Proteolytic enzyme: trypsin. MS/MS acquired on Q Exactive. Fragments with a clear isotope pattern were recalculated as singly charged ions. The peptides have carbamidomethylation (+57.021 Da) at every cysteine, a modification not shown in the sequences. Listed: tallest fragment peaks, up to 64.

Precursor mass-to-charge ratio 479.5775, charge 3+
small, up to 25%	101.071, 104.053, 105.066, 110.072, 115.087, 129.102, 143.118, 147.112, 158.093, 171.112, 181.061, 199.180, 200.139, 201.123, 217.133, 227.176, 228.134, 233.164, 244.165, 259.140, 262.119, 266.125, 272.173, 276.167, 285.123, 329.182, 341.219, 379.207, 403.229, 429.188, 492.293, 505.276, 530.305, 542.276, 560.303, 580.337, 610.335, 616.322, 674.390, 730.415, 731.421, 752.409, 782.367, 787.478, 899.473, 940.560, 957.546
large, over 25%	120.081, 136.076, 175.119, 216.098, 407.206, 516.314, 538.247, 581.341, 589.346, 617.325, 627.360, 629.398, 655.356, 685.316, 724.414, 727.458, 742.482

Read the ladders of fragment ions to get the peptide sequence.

Precursor m/z 479.5775 at 3+ works out to 1435.711 Da neutral mass.

The y-ion series, read from the C-terminus, with a start of 19.018 (water plus a proton):
y1 175.119: +156.101 = R
y2 276.167: +101.048 = T
y3 407.206: +131.039 = M
y4 538.247: +131.041 = M
y5 685.316: +147.069 = F
y6 782.367: +97.051 = P
Last y ion to whole peptide (MH+): 654.35 = residues not identified by this step

In the b series, reading runs from the N-terminus and begins at a proton (1.007):
b2 227.176: +226.169 = a gap consistent with L/I + L/I
b4 492.293: +265.117 = perhaps H + Q (order unknown)
b5 655.356: +163.063 = Y
b6 752.409: +97.053 = P
b7 899.473: +147.064 = F

Putting the steps together: [gap 226.169][gap 265.117]YPFMMTR. This is not a full sequence.

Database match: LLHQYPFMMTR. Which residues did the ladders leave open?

226.169: LL, 226.168 by calculation
265.117: HQ, 265.117 by calculation
Whole peptide: calculated 1435.710 Da, measured 1435.711.

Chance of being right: 0.99
Annotated peaks: 101.071: imm(Q), 104.053: imm(M), 110.072: imm(H), 120.081: imm(F), 136.076: imm(Y), 158.093: y1-NH3+, 175.119: y1+, 199.180: a2+, 227.176: b2+, 259.140: y2-NH3+, 266.125: int(HQ), 276.167: y2+, 379.207: int(LHQ), 407.206: y3+, 429.188: int(HQY), 492.293: b4+, 538.247: y4+, 542.276: int(LHQY), 627.360: a5+, 655.356: b5+, 685.316: y5+, 724.414: a6+, 752.409: b6+, 782.367: y6+, 899.473: b7+